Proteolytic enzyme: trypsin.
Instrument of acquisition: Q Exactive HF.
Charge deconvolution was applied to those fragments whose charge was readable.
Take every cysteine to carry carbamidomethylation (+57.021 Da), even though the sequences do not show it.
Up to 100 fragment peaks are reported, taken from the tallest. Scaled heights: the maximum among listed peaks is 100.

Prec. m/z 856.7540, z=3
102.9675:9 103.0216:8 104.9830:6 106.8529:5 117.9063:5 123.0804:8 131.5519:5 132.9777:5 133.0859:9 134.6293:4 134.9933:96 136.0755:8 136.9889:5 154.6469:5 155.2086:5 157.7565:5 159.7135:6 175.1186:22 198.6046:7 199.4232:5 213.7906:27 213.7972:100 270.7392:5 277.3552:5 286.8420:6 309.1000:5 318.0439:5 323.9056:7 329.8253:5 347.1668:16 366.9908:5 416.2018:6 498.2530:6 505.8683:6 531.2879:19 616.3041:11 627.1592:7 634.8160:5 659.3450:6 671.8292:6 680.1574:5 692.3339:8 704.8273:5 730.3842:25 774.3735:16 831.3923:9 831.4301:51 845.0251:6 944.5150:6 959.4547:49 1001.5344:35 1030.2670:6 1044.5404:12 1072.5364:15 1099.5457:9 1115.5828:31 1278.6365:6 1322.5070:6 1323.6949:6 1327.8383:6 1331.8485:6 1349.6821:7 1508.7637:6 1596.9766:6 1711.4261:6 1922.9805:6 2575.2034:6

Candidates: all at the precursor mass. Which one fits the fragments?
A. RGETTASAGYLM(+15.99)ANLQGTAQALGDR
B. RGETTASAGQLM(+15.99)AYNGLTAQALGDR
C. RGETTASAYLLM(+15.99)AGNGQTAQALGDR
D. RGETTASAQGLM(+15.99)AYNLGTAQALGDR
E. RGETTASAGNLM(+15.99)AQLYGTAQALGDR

(B)
b and y ions that find a matching peak: 10 for A, 17 for B, 8 for C, 14 for D and 10 for E.

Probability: 99%
Peak identities: immonium Y (136.0755) | y1 (175.1186) | y3 (347.1668) | b9++ (416.2018) | y5 (531.2879) | b6 (616.3041) | y6 (659.3450) | y7 (730.3842) | b8 (774.3735) | b9 (831.3923) | y8 (831.4301) | y9 (944.5150) | b10 (959.4547) | y10 (1001.5344) | a11 (1044.5404) | b11 (1072.5364) | y11 (1115.5828) | y12 (1278.6365) | y13 (1349.6821)